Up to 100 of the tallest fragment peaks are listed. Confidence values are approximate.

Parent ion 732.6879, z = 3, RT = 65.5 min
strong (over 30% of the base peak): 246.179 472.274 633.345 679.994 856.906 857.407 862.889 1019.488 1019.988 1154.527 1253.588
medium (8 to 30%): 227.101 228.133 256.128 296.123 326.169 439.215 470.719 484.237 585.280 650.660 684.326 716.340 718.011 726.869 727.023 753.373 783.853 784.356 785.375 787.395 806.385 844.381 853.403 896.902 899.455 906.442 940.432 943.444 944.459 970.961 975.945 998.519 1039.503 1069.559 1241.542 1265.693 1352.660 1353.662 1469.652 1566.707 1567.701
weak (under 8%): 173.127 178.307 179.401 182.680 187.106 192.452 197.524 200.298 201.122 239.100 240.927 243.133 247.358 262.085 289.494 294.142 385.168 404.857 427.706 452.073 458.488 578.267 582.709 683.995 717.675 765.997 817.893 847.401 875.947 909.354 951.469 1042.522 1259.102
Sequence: [Carbamidomethyl]-TPEVTC[Carbamidomethyl]VVVDVSHEDPEVK (75%)
Measured neutral mass: 2195.042 Da
Assignments:
173.127	int VT-CO
187.106	int VS
201.122	int VT
227.101	int PE
228.133	a(2)+
246.179	y(2)+
256.128	b(2)+
262.085	int TC[Carbamidomethyl]
326.169	int PEV
385.168	b(3)+
470.719	y(8)++
472.274	y(4)+
484.237	b(4)+
585.280	b(5)+
679.994	y(18)+++
716.340	y(6)+
806.385	y(14)++
844.381	b(7)+
853.403	y(7)+
856.906	y(15)++
857.407	y(15)++ iso1
862.889	b(15)++
906.442	y(16)++
940.432	y(8)+
943.444	b(8)+
970.961	y(17)++
1019.488	y(18)++
1019.988	y(18)++ iso1
1039.503	y(9)+
1042.522	b(9)+
1154.527	y(10)+
1253.588	y(11)+
1352.660	y(12)+
1353.662	y(12)+ iso1

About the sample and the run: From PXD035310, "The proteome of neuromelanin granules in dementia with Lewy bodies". The sample was prepared from Homo sapiens. Exploratory study of the proteome of neuromelanin granules and the surrounding substantia nigra tissue, isolated by laser microdissection from post-mortem brains of dementia with Lewy bodies cases and healthy controls. Global label-free data-dependent proteomics was validated by targeted parallel reaction monitoring. Digested with trypsin. How were the spectra acquired? On Orbitrap Fusion Lumos, using HCD.